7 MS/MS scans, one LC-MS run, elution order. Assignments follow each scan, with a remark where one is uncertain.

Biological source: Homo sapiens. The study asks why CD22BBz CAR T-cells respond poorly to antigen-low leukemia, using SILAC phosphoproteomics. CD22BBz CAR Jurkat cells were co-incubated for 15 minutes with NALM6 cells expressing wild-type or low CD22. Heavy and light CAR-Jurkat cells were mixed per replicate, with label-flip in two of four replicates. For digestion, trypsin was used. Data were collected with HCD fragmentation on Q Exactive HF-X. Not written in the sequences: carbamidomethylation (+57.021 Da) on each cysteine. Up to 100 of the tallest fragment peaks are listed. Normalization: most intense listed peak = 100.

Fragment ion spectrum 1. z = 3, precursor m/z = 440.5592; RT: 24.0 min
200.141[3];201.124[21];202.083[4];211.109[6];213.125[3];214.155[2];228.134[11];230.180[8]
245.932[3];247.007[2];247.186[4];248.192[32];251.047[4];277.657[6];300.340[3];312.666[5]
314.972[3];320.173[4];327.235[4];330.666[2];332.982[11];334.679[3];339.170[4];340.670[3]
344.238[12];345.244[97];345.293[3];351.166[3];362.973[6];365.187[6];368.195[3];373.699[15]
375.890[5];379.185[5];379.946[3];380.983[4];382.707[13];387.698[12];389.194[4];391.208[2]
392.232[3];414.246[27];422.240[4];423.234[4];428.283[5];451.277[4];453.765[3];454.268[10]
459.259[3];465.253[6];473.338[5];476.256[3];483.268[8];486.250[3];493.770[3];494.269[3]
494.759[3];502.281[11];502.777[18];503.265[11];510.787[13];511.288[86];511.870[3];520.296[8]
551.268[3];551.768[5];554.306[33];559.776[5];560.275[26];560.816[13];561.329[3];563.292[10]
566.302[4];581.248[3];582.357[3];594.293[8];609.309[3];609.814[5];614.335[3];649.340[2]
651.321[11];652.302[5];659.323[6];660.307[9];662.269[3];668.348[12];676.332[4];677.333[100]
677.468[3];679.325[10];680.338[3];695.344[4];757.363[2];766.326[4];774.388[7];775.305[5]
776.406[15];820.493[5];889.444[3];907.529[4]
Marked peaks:
| m/z | ion |
|---|---|
| 248.192 | y(2) |
| 345.244 | y(3) |
| 560.275 | y(9) 2+ |
| 609.814 | y(10) 2+ |
| 201.124 | b(2) |
| 230.180 | y(2)-H2O |
| 327.235 | y(3)-H2O |
| 428.283 | y(4)-H3PO4 |
| 820.493 | y(7)-H3PO4 |
| 907.529 | y(8)-H3PO4 |
| 454.268 | y(8)-H3PO4 2+ |
| 511.288 | y(9)-H3PO4 2+ |
| 551.268 | y(9)-H2O 2+ |
| 551.768 | y(9)-NH3 2+ |
| 776.406 | b(7)-H2O |
| 389.194 | b(7)-NH3 2+ |
| 465.253 | int(NSTR[Label:13C(6)]) |
Interpretation: TVNSTR[Label:13C(6)]ET[Phospho]PPK[Label:2H(4)]
P(correct): 90%
Competing matches: TVNST[Phospho]R[Label:13C(6)]ETPPK[Label:2H(4)], probability 5%
Monoisotopic mass: 1318.6527 Da; Species: Homo sapiens; Observed mass: 1318.656 Da

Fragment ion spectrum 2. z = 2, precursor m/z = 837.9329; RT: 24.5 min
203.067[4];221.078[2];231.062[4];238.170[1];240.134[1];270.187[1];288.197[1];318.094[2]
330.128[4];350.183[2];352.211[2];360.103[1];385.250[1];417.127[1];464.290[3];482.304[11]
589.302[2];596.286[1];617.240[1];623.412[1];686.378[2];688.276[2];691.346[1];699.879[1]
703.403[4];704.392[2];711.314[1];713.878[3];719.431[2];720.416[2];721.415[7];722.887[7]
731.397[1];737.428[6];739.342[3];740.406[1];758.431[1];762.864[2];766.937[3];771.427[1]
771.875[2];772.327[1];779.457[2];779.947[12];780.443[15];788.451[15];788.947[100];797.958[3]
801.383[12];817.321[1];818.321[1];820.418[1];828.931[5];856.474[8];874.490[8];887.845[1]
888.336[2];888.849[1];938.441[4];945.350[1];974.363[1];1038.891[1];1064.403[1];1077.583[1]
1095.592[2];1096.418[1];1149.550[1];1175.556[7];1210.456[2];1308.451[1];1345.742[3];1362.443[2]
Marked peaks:
| m/z | ion |
|---|---|
| 288.197 | y(2) |
| 385.250 | y(3) |
| 482.304 | y(4) |
| 737.428 | y(7) |
| 874.490 | y(8) |
| 1345.742 | y(12) |
| 330.128 | b(2) |
| 589.302 | b(4) |
| 801.383 | b(6) |
| 938.441 | b(7) |
| 762.864 | b(13) 2+ |
| 270.187 | y(2)-H2O |
| 464.290 | y(4)-H2O |
| 856.474 | y(8)-H2O |
| 703.403 | b(6)-H3PO4 |
| 1095.592 | b(10)-H3PO4 |
| 1175.556 | b(10)-H2O |
| 713.878 | b(13)-H3PO4 2+ |
| 788.947 | precursor-H3PO4 2+ |
| 828.931 | precursor-H2O 2+ |
Interpretation: R[Label:13C(6)]S[Phospho]PR[Label:13C(6)]PDHPGTPPHK[Label:2H(4)]
P(correct): 99%
Monoisotopic mass: 1673.8492 Da; Species: Homo sapiens; Observed mass: 1673.851 Da

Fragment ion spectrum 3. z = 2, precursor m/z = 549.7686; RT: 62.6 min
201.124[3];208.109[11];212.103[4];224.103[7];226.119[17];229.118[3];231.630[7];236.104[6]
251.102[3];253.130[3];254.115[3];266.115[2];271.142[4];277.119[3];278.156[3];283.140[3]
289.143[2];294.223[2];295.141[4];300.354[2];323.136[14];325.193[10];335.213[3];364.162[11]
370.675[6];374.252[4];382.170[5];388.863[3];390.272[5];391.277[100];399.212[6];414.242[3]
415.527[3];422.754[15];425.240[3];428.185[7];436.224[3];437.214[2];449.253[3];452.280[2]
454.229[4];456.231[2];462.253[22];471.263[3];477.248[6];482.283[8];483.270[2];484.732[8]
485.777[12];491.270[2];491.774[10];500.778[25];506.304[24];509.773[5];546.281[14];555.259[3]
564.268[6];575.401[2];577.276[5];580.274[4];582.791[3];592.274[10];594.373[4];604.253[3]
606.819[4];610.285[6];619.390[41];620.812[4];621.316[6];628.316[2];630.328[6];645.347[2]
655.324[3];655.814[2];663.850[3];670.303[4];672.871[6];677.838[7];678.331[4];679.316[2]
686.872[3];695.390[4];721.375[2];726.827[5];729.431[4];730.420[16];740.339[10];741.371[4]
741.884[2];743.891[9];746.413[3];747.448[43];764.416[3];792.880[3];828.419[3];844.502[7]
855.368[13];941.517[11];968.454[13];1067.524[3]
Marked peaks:
| m/z | ion |
|---|---|
| 294.223 | y(2) |
| 391.277 | y(3) |
| 506.304 | y(4) |
| 619.390 | y(5) |
| 747.448 | y(6) |
| 844.502 | y(7) |
| 422.754 | y(7) 2+ |
| 374.252 | y(3)-NH3 |
| 729.431 | y(6)-H2O |
| 730.420 | y(6)-NH3 |
| 414.242 | y(7)-NH3 2+ |
| 254.115 | b(3)-H3PO4 |
| 382.170 | b(4)-H3PO4 |
| 610.285 | b(6)-H3PO4 |
| 500.778 | precursor-H3PO4 2+ |
| 454.229 | int(PQLD) |
Interpretation: SS[Phospho]PQLDPLR[Label:13C(6)]
P(correct): 65%
Competing matches: S[Phospho]SPQLDPLR[Label:13C(6)], probability 30%
Species: Homo sapiens; Observed mass: 1097.523 Da

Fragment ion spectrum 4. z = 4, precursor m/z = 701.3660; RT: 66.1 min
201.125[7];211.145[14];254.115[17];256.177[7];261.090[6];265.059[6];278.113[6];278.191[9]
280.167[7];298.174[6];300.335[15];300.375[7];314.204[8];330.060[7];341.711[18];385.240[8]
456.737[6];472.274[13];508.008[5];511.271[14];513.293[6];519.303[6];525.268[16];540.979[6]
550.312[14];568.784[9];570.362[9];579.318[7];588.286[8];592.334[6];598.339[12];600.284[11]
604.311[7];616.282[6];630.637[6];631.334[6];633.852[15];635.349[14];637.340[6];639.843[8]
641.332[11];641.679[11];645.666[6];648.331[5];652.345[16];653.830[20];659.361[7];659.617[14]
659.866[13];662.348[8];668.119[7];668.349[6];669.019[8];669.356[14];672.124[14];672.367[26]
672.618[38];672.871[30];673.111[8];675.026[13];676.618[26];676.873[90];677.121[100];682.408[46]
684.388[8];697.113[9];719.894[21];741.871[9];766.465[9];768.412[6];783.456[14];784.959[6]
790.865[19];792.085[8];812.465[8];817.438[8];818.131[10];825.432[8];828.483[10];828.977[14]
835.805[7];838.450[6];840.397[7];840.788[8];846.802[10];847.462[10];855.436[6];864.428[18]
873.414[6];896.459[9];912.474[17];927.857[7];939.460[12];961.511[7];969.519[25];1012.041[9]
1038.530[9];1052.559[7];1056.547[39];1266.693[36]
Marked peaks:
| m/z | ion |
|---|---|
| 314.204 | y(2) |
| 385.240 | y(3) |
| 472.274 | y(4) |
| 682.408 | y(6) |
| 341.711 | y(6) 2+ |
| 783.456 | y(7) |
| 969.519 | y(9) |
| 1056.547 | y(10) |
| 1266.693 | y(12) |
| 633.852 | y(12) 2+ |
| 784.959 | y(15) 2+ |
| 828.483 | y(16) 2+ |
| 598.339 | y(17) 3+ |
| 846.802 | y(25) 3+ |
| 635.349 | y(25) 4+ |
| 659.617 | y(26) 4+ |
| 265.059 | b(2) |
| 1038.530 | y(10)-H2O |
| 254.115 | b(3)-H3PO4 |
| 588.286 | b(6)-H3PO4 |
| 855.436 | b(9)-H3PO4 |
| 912.474 | b(10)-H3PO4 |
| 456.737 | b(10)-H3PO4 2+ |
| 525.268 | b(11)-H3PO4 2+ |
| 568.784 | b(12)-H3PO4 2+ |
| 653.830 | b(14)-H3PO4 2+ |
| 719.894 | b(15)-H3PO4 2+ |
| 768.412 | b(16)-H3PO4 2+ |
| 961.511 | b(20)-H3PO4 2+ |
| 1012.041 | b(21)-H3PO4 2+ |
| 676.873 | precursor-H3PO4 4+ |
| 697.113 | precursor-NH3 4+ |
| 280.167 | int(PLS-H2O) |
| 298.174 | int(PLS) |
| 659.866 | y(26) 4+ isotope |
| 677.121 | precursor-H3PO4 4+ isotope |
Interpretation: S[Phospho]PSGDR[Label:13C(6)]PAVGHSGLK[Label:2H(4)]PLSGETPLSAYK[Label:2H(4)]
P(correct): 90%
Competing matches: SPS[Phospho]GDR[Label:13C(6)]PAVGHSGLK[Label:2H(4)]PLSGETPLSAYK[Label:2H(4)], probability 5%
Monoisotopic mass: 2801.4296 Da; Species: Homo sapiens; Observed mass: 2801.435 Da

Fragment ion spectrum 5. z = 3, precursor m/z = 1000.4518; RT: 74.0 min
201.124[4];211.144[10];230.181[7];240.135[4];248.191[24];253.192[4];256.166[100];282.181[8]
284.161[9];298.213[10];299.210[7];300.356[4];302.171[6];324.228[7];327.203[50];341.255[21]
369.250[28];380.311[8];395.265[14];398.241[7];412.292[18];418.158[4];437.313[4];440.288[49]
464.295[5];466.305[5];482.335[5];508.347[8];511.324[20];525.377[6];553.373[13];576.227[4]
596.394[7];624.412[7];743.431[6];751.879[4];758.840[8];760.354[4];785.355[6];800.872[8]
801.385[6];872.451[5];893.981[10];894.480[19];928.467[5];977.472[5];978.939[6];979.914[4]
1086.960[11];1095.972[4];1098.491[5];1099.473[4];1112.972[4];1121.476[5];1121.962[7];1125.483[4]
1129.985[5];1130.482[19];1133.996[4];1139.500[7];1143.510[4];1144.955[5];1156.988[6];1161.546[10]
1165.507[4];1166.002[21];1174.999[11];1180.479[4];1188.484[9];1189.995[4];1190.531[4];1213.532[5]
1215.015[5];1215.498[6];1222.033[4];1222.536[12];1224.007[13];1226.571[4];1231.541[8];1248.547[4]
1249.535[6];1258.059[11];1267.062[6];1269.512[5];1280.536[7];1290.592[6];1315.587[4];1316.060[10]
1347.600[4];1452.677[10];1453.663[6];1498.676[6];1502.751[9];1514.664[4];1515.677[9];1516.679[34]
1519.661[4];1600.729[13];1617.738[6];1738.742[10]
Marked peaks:
| m/z | ion |
|---|---|
| 248.191 | y(2) |
| 380.311 | y(3) |
| 596.394 | y(5) |
| 743.431 | y(6) |
| 872.451 | y(7) |
| 1161.546 | y(9) |
| 1290.592 | y(10) |
| 1516.679 | y(12) |
| 758.840 | y(12) 2+ |
| 1617.738 | y(13) |
| 979.914 | y(16) 2+ |
| 1144.955 | y(19) 2+ |
| 1188.484 | y(20) 2+ |
| 1224.007 | y(21) 2+ |
| 1280.536 | y(22) 2+ |
| 1316.060 | y(23) 2+ |
| 256.166 | b(3) |
| 369.250 | b(4) |
| 440.288 | b(5) |
| 553.373 | b(6) |
| 624.412 | b(7) |
| 230.181 | y(2)-H2O |
| 1143.510 | y(9)-H2O |
| 1452.677 | y(12)-CH4SO |
| 1498.676 | y(12)-H2O |
| 1095.972 | y(19)-H3PO4 2+ |
| 1139.500 | y(20)-H3PO4 2+ |
| 1174.999 | y(21)-H3PO4 2+ |
| 1215.498 | y(21)-NH3 2+ |
| 1231.541 | y(22)-H3PO4 2+ |
| 1267.062 | y(23)-H3PO4 2+ |
| 1190.531 | b(12)-H2O |
| 341.255 | a(4) |
| 412.292 | a(5) |
| 525.377 | a(6) |
| 298.213 | int(LAL) |
| 327.203 | int(AALA) |
| 418.158 | int(SSEN) |
Interpretation: LAALALASSENS[Phospho]SSTPEECEEM[Oxidation]SEK[Label:2H(4)]PK[Label:2H(4)]
P(correct): 25%
Competing matches: LAALALASSENSSS[Phospho]TPEECEEM[Oxidation]SEK[Label:2H(4)]PK[Label:2H(4)], probability 20%; LAALALASSENSS[Phospho]STPEECEEM[Oxidation]SEK[Label:2H(4)]PK[Label:2H(4)], probability 20%; LAALALASS[Phospho]ENSSSTPEECEEM[Oxidation]SEK[Label:2H(4)]PK[Label:2H(4)], probability 20%
Species: Homo sapiens; Observed mass: 2998.334 Da

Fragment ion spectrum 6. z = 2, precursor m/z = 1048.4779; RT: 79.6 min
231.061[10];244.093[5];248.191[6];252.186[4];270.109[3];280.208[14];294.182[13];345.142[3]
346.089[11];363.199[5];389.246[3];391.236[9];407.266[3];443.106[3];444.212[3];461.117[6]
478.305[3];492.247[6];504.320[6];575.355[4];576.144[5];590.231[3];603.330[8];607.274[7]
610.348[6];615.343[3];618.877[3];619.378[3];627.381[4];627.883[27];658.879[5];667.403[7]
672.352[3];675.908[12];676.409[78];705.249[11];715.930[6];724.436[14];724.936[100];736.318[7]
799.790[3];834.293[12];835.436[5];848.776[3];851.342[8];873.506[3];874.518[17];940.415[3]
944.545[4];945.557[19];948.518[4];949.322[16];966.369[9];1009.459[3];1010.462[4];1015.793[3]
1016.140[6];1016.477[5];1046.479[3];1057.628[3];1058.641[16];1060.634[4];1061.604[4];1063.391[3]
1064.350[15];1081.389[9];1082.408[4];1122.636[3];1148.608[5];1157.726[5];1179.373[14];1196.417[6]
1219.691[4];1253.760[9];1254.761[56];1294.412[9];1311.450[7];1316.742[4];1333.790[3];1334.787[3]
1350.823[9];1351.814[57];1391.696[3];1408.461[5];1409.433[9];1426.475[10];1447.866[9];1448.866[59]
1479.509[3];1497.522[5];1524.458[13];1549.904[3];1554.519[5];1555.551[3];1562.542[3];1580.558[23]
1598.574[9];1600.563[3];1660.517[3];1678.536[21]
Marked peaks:
| m/z | ion |
|---|---|
| 248.191 | y(2) |
| 603.330 | y(5) |
| 1046.479 | y(8) |
| 444.212 | b(4) |
| 607.274 | b(5) |
| 672.352 | y(6)-H3PO4 |
| 1148.608 | y(10)-H3PO4 |
| 1391.696 | y(12)-H3PO4 |
Interpretation: VTNEYNESLLYS[Phospho]PEEPK[Label:2H(4)]
P(correct): 50%
Observed mass: 2094.941 Da

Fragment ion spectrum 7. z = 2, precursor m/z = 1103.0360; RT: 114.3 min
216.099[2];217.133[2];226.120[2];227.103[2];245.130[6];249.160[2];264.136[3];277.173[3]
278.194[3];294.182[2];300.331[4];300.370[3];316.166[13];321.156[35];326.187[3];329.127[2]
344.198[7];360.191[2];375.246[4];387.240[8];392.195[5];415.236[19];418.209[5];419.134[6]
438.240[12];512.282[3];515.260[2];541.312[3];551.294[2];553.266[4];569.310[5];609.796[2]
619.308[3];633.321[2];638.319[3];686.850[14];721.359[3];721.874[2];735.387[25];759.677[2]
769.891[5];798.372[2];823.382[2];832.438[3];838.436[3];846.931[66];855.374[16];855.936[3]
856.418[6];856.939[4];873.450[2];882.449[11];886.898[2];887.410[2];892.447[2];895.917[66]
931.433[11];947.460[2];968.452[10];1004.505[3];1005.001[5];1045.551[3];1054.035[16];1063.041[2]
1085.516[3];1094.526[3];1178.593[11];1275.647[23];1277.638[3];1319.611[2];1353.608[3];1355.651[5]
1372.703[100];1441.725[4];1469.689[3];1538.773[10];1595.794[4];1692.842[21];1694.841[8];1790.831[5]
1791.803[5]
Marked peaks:
| m/z | ion |
|---|---|
| 438.240 | y(3) |
| 553.266 | y(4) |
| 855.374 | y(7) |
| 968.452 | y(8) |
| 1178.593 | y(10) |
| 1275.647 | y(11) |
| 638.319 | y(11) 2+ |
| 1372.703 | y(12) |
| 686.850 | y(12) 2+ |
| 1790.831 | y(16) |
| 895.917 | y(16) 2+ |
| 931.433 | y(17) 2+ |
| 344.198 | b(3) |
| 415.236 | b(4) |
| 512.282 | b(5) |
| 569.310 | b(6) |
| 1441.725 | y(13)-H3PO4 |
| 721.359 | y(13)-H3PO4 2+ |
| 1538.773 | y(14)-H3PO4 |
| 769.891 | y(14)-H3PO4 2+ |
| 1595.794 | y(15)-H3PO4 |
| 1692.842 | y(16)-H3PO4 |
| 846.931 | y(16)-H3PO4 2+ |
| 886.898 | y(16)-H2O 2+ |
| 887.410 | y(16)-NH3 2+ |
| 882.449 | y(17)-H3PO4 2+ |
| 1004.505 | y(19)-H3PO4 2+ |
| 326.187 | b(3)-H2O |
| 551.294 | b(6)-H2O |
| 735.387 | b(8)-H3PO4 |
| 832.438 | b(9)-H3PO4 |
| 387.240 | a(4) |
| 541.312 | a(6) |
| 1054.035 | precursor-H3PO4 2+ |
| 1094.526 | precursor-NH3 2+ |
| 217.133 | int(PF-CO) |
| 226.120 | int(APG) |
| 245.130 | int(PF) |
| 316.166 | int(PFA) |
| 419.134 | int(PGPS[Phospho]) |
| 1005.001 | y(19)-H3PO4 2+ isotope |
Interpretation: VPFAPGPS[Phospho]PPPLLGNMDQER[Label:13C(6)]
P(correct): 99%
Monoisotopic mass: 2204.0433 Da; Species: Homo sapiens; Observed mass: 2204.057 Da